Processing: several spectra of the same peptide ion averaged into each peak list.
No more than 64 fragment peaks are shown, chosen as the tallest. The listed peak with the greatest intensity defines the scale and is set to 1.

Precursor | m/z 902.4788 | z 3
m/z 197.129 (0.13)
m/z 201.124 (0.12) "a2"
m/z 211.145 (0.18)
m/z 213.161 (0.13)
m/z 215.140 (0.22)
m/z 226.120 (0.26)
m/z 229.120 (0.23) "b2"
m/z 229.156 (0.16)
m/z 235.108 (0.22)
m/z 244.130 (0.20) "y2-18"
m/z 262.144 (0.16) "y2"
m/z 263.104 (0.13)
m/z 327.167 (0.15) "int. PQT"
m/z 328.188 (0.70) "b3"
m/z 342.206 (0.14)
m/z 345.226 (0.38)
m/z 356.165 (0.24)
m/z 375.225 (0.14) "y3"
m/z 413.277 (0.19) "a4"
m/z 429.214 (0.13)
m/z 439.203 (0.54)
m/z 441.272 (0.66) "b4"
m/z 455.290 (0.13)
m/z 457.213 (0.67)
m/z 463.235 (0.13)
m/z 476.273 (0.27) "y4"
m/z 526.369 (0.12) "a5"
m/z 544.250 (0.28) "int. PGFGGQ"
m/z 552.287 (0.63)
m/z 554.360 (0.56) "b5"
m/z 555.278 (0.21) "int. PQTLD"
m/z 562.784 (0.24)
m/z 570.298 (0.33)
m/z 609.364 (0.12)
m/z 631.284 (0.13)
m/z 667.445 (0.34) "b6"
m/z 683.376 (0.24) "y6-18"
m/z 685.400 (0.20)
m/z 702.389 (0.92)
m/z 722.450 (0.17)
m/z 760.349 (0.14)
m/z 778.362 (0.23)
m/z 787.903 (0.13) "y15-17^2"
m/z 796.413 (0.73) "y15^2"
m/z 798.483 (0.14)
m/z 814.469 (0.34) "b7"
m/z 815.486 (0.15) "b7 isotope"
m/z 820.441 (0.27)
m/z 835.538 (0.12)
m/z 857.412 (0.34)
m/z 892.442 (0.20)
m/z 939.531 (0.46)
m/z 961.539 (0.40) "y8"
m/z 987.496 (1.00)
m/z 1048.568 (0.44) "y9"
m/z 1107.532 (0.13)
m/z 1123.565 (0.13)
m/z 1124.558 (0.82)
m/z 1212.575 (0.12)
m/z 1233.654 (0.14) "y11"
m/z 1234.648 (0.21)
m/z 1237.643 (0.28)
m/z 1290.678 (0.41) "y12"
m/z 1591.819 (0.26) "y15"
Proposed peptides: {"LDVILLM(ox)SVNPGFGGQSFIPQTLDK": "99%"}
Modifications: oxidation on M7
Bond coverage: 14 of 24
Species: Escherichia coli
Order not fixed by the main ion series: L1-D2, S8-N10, P11-F13, G15-Q16, F18-Q21, D24-K25

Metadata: The origin of the sample is Escherichia coli. Fragmentation was done with HCD.